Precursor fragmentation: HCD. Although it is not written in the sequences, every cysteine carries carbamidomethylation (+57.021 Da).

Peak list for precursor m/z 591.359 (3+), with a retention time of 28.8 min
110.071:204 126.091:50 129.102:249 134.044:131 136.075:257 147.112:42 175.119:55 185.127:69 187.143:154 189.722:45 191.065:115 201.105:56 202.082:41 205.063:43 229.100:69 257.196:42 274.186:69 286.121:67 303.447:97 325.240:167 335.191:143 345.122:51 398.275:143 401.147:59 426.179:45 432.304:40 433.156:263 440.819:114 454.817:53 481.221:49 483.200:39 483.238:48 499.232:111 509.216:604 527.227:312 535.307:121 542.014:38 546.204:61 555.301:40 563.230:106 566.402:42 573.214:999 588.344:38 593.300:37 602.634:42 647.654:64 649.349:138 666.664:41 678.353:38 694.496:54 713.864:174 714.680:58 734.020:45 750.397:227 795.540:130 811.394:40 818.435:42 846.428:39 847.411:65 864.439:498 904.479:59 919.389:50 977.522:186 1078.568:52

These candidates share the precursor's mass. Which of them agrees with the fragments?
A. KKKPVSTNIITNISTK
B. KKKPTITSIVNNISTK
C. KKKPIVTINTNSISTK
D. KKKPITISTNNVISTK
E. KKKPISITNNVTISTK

Final answer: C, KKKPIVTINTNSISTK. Matches (b and y ions) = 4 for A, 4 for B, 14 for C, 4 for D and 7 for E.

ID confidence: firm
Ion assignments:
* 129.102 = b2 2+
* 147.112 = y1
* 257.196 = b2
* 335.191 = y3
* 398.275 = b7 2+
* 454.817 = b8 2+
* 535.307 = y5
* 649.349 = y6
* 694.496 = b6
* 750.397 = y7
* 795.540 = b7
* 846.428 = y8-H2O
* 847.411 = y8-NH3
* 864.439 = y8
* 977.522 = y9
* 1078.568 = y10